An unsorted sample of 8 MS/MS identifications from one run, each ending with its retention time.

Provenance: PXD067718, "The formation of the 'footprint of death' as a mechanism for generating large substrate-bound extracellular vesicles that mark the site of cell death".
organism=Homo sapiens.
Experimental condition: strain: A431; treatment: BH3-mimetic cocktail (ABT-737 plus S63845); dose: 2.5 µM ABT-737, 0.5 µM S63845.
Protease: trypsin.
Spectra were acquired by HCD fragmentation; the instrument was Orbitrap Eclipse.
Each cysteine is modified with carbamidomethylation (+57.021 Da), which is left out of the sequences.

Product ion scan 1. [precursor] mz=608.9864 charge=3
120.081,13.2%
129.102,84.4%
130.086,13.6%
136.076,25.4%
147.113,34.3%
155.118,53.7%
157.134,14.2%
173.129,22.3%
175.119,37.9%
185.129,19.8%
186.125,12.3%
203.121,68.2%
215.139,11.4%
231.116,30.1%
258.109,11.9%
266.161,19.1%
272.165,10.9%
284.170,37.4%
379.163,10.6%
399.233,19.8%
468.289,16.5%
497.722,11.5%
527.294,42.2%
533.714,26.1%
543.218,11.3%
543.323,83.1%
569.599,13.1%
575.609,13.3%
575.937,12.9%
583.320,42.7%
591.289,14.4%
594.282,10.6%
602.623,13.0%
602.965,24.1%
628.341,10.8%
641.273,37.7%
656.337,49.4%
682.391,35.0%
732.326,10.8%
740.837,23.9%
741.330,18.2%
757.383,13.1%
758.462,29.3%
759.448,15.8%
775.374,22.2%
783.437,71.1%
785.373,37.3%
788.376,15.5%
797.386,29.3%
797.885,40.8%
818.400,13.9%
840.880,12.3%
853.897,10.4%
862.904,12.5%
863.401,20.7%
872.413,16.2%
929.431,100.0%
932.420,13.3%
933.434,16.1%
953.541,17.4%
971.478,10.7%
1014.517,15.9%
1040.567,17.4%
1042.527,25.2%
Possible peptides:
- RELQEESGLTVDALHK, 0.99
Peak assignments: {"y1": 147.113, "y2": 284.170, "y4": 468.289, "y5": 583.320, "y6": 682.391, "y7": 783.437, "y9": 953.541, "y10": 1040.567, "b3": 399.233, "b4": 527.294, "b5": 656.337, "b6": 785.373, "b7": 872.413, "b8": 929.431, "b9": 1042.527, "y1-H2O": 129.102, "y1-NH3": 130.086, "y2-H2O": 266.161, "a5": 628.341, "a6": 757.383, "a9": 1014.517}
Eluted at 24.4 min

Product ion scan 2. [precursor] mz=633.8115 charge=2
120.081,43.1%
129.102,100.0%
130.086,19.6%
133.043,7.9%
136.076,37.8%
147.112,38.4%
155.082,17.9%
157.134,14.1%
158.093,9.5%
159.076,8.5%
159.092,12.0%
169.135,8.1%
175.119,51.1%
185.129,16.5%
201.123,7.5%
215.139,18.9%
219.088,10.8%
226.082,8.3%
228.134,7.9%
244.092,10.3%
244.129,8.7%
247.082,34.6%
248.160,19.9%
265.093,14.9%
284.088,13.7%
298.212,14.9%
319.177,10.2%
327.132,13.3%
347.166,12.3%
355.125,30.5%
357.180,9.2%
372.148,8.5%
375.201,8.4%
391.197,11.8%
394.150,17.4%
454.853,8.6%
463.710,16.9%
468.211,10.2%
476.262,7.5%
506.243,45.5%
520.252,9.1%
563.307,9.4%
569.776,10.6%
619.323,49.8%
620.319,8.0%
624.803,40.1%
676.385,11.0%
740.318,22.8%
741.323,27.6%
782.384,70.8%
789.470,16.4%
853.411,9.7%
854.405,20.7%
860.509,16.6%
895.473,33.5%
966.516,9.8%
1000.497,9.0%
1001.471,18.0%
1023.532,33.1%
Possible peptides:
- QDGALYLMAER, 0.99
Peak assignments: {"y1": 175.119, "y3": 375.201, "y4": 506.243, "y5": 619.323, "y6": 782.384, "y7": 895.473, "y8": 966.516, "y9": 1023.532, "y10++": 569.776, "b2": 244.092, "b4": 372.148, "y1-NH3": 158.093, "b2-H2O": 226.082, "b3-NH3": 284.088, "b4-NH3": 355.125, "b5-NH3": 468.211, "precursor-H2O++": 624.803, "int. AL-CO": 157.134, "int. AL": 185.129, "int. DGAL": 357.180, "Y immonium": 136.076}
Eluted at 32.7 min

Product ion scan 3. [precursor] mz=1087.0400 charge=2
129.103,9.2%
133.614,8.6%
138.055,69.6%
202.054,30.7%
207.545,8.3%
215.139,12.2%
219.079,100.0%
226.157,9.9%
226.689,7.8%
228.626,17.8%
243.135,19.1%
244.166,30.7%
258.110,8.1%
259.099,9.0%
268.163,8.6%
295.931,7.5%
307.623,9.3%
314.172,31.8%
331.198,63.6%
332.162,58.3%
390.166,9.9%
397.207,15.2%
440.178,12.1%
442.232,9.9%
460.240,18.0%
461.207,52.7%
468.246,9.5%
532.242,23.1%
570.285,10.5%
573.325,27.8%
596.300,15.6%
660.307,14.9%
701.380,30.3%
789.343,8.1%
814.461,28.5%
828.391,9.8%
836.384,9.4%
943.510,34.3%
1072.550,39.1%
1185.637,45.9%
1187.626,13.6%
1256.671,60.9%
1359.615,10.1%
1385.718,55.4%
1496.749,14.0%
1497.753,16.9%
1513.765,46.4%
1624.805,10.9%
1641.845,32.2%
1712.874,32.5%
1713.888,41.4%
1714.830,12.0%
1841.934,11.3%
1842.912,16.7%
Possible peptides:
- AM(ox)LEAQQEALEELQLESPK, 0.99
Peak assignments: {"y2": 244.166, "y3": 331.198, "y4": 460.240, "y5": 573.325, "y6": 701.380, "y7": 814.461, "y8": 943.510, "y9": 1072.550, "y10": 1185.637, "y11": 1256.671, "y12": 1385.718, "y13": 1513.765, "y14": 1641.845, "y15": 1712.874, "y16": 1841.934, "b2": 219.079, "b3": 332.162, "b4": 461.207, "b5": 532.242, "b6": 660.307, "b12": 1359.615, "y1-H2O": 129.103, "y2-H2O": 226.157, "y3-NH3": 314.172, "y4-H2O": 442.232, "y13-NH3": 1496.749, "y14-NH3": 1624.805, "b3-CH4SO": 268.163, "b4-CH4SO": 397.207, "b5-CH4SO": 468.246, "b6-CH4SO": 596.300, "int. LE-CO": 215.139, "int. LE": 243.135, "int. QE": 258.110, "int. M(ox)LE": 390.166, "y13-NH3 iso1": 1497.753, "y15 iso1": 1713.888}
Eluted at 37.9 min

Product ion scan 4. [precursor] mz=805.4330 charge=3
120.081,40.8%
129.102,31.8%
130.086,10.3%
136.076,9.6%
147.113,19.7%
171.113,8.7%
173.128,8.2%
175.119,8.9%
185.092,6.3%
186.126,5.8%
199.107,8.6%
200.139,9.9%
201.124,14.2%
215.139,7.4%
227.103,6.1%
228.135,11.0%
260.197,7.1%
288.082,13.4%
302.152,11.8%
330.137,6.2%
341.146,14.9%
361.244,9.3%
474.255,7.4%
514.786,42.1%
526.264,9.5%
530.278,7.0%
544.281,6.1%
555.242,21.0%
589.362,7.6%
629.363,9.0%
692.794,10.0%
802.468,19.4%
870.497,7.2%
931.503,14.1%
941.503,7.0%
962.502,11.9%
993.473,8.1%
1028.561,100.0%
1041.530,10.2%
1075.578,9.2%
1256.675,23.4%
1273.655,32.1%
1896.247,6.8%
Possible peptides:
- (ac)-MKTILSNQTVDIPENVDITLK, 0.99
Peak assignments: {"y1": 147.113, "y2": 260.197, "y3": 361.244, "y5": 589.362, "y7": 802.468, "y8": 931.503, "y9": 1028.561, "y9++": 514.786, "y11": 1256.675, "b2": 302.152, "b5": 629.363, "b9++": 530.278, "b11": 1273.655, "y1-H2O": 129.102, "y1-NH3": 130.086, "y17-NH3++": 941.503, "b9-H2O": 1041.530, "int. LS-CO": 173.128, "int. PE-CO": 199.107, "int. LS": 201.124, "int. TI": 215.139, "int. PE": 227.103, "int. PEN": 341.146, "int. PENVD": 555.242}
Eluted at 42.4 min

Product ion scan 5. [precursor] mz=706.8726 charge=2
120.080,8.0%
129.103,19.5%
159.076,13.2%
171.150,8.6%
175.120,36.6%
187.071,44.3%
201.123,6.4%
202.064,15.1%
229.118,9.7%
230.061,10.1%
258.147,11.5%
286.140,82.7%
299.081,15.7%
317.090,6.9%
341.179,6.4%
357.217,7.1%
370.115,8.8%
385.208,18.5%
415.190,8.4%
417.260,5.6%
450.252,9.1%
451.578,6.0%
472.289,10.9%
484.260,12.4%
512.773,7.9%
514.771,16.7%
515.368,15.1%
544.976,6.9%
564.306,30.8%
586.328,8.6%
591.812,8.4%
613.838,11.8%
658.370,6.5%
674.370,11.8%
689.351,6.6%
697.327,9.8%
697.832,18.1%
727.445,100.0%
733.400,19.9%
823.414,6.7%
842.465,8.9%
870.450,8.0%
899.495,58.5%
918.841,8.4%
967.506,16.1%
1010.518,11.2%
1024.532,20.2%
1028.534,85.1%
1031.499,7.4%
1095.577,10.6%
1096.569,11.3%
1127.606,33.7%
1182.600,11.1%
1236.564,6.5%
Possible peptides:
- GEVVEGDPDKVLR, 0.99
Peak assignments: {"y1": 175.120, "y4": 515.368, "y6": 727.445, "y7": 842.465, "y8": 899.495, "y8++": 450.252, "y9": 1028.534, "y9++": 514.771, "y10": 1127.606, "y10++": 564.306, "y11++": 613.838, "b2": 187.071, "b3": 286.140, "b4": 385.208, "y9-H2O": 1010.518, "a2": 159.076, "a3": 258.147, "int. EV-CO": 201.123, "int. EV": 229.118, "int. PDK": 341.179}
Eluted at 24.2 min

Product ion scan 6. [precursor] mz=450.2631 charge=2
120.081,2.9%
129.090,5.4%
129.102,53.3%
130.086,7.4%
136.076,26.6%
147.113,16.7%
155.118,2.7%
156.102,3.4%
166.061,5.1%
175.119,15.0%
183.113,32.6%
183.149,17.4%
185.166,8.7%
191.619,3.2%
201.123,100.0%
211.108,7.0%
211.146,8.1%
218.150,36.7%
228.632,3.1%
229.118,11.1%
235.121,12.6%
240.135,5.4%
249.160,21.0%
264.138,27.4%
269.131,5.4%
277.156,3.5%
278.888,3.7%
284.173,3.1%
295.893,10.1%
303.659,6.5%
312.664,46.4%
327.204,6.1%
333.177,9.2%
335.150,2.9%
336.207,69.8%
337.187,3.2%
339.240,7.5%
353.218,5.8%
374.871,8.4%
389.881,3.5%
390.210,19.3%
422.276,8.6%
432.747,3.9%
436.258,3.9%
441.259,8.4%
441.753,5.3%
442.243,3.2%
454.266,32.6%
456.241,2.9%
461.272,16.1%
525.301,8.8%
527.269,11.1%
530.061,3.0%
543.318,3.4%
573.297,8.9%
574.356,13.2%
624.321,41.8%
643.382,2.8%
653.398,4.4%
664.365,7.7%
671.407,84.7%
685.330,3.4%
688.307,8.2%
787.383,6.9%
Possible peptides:
- EVPLKDAK, 0.99
Peak assignments: {"y1": 147.113, "y2": 218.150, "y3": 333.177, "y4": 461.272, "y5": 574.356, "y6": 671.407, "y6++": 336.207, "b2": 229.118, "y1-H2O": 129.102, "y1-NH3": 130.086, "y6-H2O": 653.398, "y6-H2O++": 327.204, "b2-H2O": 211.108, "b6-H2O": 664.365, "a2": 201.123, "precursor-H2O++": 441.259, "precursor-NH3++": 441.753, "int. PL-CO": 183.149, "int. PL": 211.146, "int. PLK": 339.240, "int. PLKD": 454.266, "int. PLKDA": 525.301}
Eluted at 17.0 min

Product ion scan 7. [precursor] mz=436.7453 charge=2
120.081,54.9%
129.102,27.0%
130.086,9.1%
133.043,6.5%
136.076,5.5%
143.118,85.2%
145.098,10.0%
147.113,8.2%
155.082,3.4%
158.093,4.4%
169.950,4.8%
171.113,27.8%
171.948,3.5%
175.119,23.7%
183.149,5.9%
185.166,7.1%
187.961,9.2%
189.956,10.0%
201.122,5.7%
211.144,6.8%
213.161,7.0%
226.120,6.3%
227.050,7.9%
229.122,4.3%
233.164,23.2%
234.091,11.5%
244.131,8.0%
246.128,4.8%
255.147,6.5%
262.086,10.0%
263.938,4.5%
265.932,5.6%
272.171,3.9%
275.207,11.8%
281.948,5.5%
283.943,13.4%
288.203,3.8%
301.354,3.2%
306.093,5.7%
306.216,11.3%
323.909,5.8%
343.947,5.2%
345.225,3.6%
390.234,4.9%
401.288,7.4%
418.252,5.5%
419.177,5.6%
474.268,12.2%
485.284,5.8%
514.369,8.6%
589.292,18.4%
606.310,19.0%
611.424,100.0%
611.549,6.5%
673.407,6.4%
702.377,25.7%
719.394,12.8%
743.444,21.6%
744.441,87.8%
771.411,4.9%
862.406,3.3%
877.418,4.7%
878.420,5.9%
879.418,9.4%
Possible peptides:
- AVLDELGR, 0.98
Peak assignments: {"y1": 175.119, "y3": 345.225, "y4": 474.268, "y5": 589.292, "y6": 702.377, "b2": 171.113, "y1-NH3": 158.093, "y4-NH3++": 229.122, "a2": 143.118}
Another precursor seems to contribute: AVLFCLSEDKK [z=3] - y1 147.113, y2 275.207, y3 390.234, y5 606.310, y6 719.394, y7 879.418
Eluted at 27.8 min

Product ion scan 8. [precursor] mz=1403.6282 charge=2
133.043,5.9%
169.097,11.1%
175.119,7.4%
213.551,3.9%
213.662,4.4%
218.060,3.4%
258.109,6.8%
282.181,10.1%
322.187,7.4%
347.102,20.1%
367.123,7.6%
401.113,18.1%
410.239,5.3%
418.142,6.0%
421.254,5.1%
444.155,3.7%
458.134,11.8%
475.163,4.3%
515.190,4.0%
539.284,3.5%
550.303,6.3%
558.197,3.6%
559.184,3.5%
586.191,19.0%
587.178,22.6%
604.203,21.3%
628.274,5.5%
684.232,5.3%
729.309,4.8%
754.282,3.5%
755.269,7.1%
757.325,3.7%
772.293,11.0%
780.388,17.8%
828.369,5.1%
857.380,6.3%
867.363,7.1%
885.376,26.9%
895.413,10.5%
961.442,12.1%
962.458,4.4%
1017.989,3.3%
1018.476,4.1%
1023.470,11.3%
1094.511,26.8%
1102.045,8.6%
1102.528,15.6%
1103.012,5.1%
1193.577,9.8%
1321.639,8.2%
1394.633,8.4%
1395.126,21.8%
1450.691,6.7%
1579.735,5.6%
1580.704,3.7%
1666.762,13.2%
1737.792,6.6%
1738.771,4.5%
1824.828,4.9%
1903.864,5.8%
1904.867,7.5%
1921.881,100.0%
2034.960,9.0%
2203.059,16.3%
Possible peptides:
- QECGEPALPSASEEQVAQDTEEVFR, 0.99
Peak assignments: {"y1": 175.119, "y2": 322.187, "y3": 421.254, "y4": 550.303, "y6": 780.388, "y7": 895.413, "y8": 1023.470, "y9": 1094.511, "y10": 1193.577, "y11": 1321.639, "y12": 1450.691, "y13": 1579.735, "y14": 1666.762, "y15": 1737.792, "y16": 1824.828, "y17": 1921.881, "y17++": 961.442, "y18": 2034.960, "y18++": 1017.989, "y20": 2203.059, "y20++": 1102.045, "b2": 258.109, "b3": 418.142, "b4": 475.163, "b5": 604.203, "b7": 772.293, "b8": 885.376, "y17-H2O": 1903.864, "y17-NH3": 1904.867, "b3-NH3": 401.113, "b4-NH3": 458.134, "b5-H2O": 586.191, "b5-NH3": 587.178, "b6-NH3": 684.232, "b7-H2O": 754.282, "b7-NH3": 755.269, "b8-H2O": 867.363, "a8": 857.380, "precursor-H2O++": 1394.633, "precursor-NH3++": 1395.126, "int. PA": 169.097, "int. CG": 218.060, "int. PAL": 282.181, "int. ECG": 347.102, "int. CGEP": 444.155, "C(cam) immonium": 133.043}
Eluted at 39.3 min